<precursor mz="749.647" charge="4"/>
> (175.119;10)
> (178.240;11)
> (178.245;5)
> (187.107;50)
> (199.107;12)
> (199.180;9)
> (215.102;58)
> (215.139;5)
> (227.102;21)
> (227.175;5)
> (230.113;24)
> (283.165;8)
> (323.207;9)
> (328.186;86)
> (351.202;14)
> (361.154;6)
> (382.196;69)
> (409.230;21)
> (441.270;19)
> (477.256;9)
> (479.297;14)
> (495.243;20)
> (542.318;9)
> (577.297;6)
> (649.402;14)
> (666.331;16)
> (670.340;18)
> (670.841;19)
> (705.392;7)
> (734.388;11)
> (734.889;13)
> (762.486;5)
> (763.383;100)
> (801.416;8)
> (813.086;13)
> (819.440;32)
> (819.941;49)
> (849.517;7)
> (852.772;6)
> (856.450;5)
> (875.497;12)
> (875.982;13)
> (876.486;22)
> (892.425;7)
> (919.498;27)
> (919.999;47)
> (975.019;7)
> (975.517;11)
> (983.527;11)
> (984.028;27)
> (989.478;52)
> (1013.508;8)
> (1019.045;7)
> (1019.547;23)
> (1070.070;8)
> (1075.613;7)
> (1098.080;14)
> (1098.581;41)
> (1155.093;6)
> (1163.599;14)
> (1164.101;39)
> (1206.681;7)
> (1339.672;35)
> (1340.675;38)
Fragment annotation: 175.119 y1 +R, 409.230 y3 +PH, 666.331 y6 +GAE, 763.383 y7 +P, 382.196 y7²⁺, 892.425 y8 +E, 989.478 y9 +P, 495.243 y9²⁺, 1339.672 y13, 670.340 y13²⁺, 734.388 y14²⁺ +K, 819.440 y16²⁺ +GL, 875.982 y17²⁺ +I, 919.498 y18²⁺ +S, 983.527 y19²⁺ +Q, 1019.045 y20²⁺ +A, 1098.080 y22²⁺ +GT, 1163.599 y23²⁺ +M, 215.102 b2 +DV, 328.186 b3 +L, 441.270 b4 +I, 542.318 b5 +T, 801.416 b7 +QM, 975.019 y19-NH3²⁺, 1155.093 y23-NH3²⁺, 1340.675 b13-H2O, 819.941 b16-H2O²⁺, 187.107 a2, 199.107 int(PE-CO), 199.180 int(LI-CO), 215.139 int(IT), 227.102 int(PE), 227.175 int(LI), 230.113 int(TQ), 351.202 int(PGPV), 361.154 int(TQM), 577.297 int(PGPVPE), 670.841 y13²⁺+i, 734.889 y14²⁺+i, 876.486 y17²⁺+i, 919.999 y18²⁺+i, 975.517 y19-NH3²⁺+i
Potential peptides: {"DVLITQMGTAQSIGLKPGPVPEPGAEPHR": "almost certain"}
Modifications: none; Calculated monoisotopic mass: 2994.5597 Da; Bond coverage: 19 of 28; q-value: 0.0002; Protein match: Protein bassoon (BSN, Q9UPA5); Observed mass: 2994.559 Da; Residues whose order the peaks leave open: D1-V2, G8-T9, G14-L15, P17-V20, G24-E26, P27-H28

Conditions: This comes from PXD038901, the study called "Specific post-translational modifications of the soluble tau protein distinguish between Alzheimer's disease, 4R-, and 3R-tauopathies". Sample origin: Homo sapiens. Recorded for this sample: material: post mortem brain cortex. The digestion used trypsin. Precursors were fragmented using HCD; instrument: Orbitrap Fusion Lumos.